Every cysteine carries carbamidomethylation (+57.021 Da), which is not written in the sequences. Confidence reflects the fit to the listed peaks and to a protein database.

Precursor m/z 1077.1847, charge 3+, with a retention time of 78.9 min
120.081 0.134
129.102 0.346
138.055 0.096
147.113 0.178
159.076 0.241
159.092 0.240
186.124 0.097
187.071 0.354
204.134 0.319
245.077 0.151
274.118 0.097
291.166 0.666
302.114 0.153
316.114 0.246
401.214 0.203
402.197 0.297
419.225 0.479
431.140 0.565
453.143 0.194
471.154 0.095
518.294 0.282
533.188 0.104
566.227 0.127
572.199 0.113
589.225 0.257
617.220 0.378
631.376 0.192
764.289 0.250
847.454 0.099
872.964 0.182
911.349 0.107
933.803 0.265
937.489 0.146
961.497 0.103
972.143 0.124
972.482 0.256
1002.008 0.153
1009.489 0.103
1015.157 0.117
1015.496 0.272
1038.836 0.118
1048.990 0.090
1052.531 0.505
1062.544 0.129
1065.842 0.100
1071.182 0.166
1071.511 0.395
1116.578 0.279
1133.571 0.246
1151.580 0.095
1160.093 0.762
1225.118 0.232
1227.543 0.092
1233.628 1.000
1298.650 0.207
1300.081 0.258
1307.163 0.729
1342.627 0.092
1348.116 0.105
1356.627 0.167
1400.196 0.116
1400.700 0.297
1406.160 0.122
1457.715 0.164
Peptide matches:
* DAEDWFFSKTEELNREVATNSELVQSGK (99%)
Monoisotopic mass: 3228.5211 Da | Error: +3.5 ppm | Explained intensity: 92% | Measured neutral mass: 3228.532 Da | Order not shown by the fragments: L13-V17, S21-E22
Identified fragments:
120.081 0.134 [imm(F)]
129.102 0.346 [y1-H2O]
138.055 0.096 [?]
147.113 0.178 [y1]
159.076 0.241 [a2]
159.092 0.240 [imm(W)]
186.124 0.097 [y2-H2O]
187.071 0.354 [b2]
204.134 0.319 [y2]
245.077 0.151 [internal ED]
274.118 0.097 [internal DW-CO]
291.166 0.666 [y3]
302.114 0.153 [internal DW]
316.114 0.246 [b3]
401.214 0.203 [y4-H2O]
402.197 0.297 [y4-NH3]
419.225 0.479 [y4]
431.140 0.565 [b4]
453.143 0.194 [?]
471.154 0.095 [?]
518.294 0.282 [y5]
533.188 0.104 [?]
566.227 0.127 [?]
572.199 0.113 [?]
589.225 0.257 [a5]
617.220 0.378 [b5]
631.376 0.192 [y6]
764.289 0.250 [b6]
847.454 0.099 [y8]
872.964 0.182 [y16++]
911.349 0.107 [b7]
933.803 0.265 [?]
937.489 0.146 [y17++]
961.497 0.103 [y9]
972.143 0.124 [y25+++]
972.482 0.256 [y25+++ iso1]
1002.008 0.153 [y18++]
1009.489 0.103 [?]
1015.157 0.117 [y26+++]
1015.496 0.272 [y26+++ iso1]
1038.836 0.118 [y27+++]
1048.990 0.090 [b17++]
1052.531 0.505 [y19++]
1062.544 0.129 [y10]
1065.842 0.100 [?]
1071.182 0.166 [parent-H2O+++]
1071.511 0.395 [parent-NH3+++]
1116.578 0.279 [y20++]
1133.571 0.246 [y11]
1151.580 0.095 [y21-NH3++]
1160.093 0.762 [y21++]
1225.118 0.232 [y22-NH3++]
1227.543 0.092 [b10]
1233.628 1.000 [y22++]
1298.650 0.207 [y23-NH3++]
1300.081 0.258 [b22++]
1307.163 0.729 [y23++]
1342.627 0.092 [?]
1348.116 0.105 [b23-NH3++]
1356.627 0.167 [b23++]
1400.196 0.116 [y24++]
1400.700 0.297 [y24++ iso1]
1406.160 0.122 [b24++]
1457.715 0.164 [y25++]

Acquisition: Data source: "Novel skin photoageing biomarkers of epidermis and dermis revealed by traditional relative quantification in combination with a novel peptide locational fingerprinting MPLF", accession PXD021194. The sample is from Homo sapiens. Proteins were proteolysed with trypsin. MS/MS acquired on Q Exactive.